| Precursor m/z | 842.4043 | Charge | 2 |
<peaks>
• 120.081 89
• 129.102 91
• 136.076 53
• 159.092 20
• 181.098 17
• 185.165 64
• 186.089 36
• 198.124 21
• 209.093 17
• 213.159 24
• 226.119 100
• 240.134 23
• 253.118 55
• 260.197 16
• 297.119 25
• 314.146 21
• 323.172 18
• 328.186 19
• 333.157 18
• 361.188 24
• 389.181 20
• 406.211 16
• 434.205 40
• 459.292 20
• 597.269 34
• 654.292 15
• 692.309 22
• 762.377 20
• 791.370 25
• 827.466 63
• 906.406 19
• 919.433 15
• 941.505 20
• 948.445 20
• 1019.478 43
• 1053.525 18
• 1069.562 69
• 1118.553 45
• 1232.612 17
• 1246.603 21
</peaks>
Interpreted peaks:
y2 +FS	253.12
b2 +VI	213.16
b3 +D	328.19
b7	762.38
b9 +GE	948.45
b10 +A	1019.48
b11 +V	1118.55
b12 +Q	1246.60
a2	185.17
internal-QGQ	314.15
internal-GQF	333.16
imm(F)	120.08
Assignment: VIDPEHAGEAVQGQFS
Estimated confidence: secure, 99%
Molecular formula: C73H110N20O26; Monoisotopic mass: 1682.7900 Da; Intensity explained: 33%; Cleavages seen: 8 of 15; From protein: Uncharacterized protein (HERILL_LOCUS120, A0A7R8U9M4); Location: 61-76; Taxon: Hermetia illucens; Precursor neutral mass: 1682.794 Da
Likely co-fragmented peptide: QPPQYGANPEAAAQIK/2 at m/z 841.93, with b2 226.12, y2 260.20, b3 323.17, y4 459.29, y8 827.47, y9 941.51, y11 1069.56

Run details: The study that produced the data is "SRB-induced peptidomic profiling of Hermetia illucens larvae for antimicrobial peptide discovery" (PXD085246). Species of origin: Hermetia illucens. Sample details: material: whole larvae; time: fifth-instar larvae, 24 h after challenge; treatment: untreated control; extract: 8 M urea lysate, ultrafiltration filtrate (peptides). Digestion protocol: none (no protease). Setup: Q Exactive HF-X, HCD.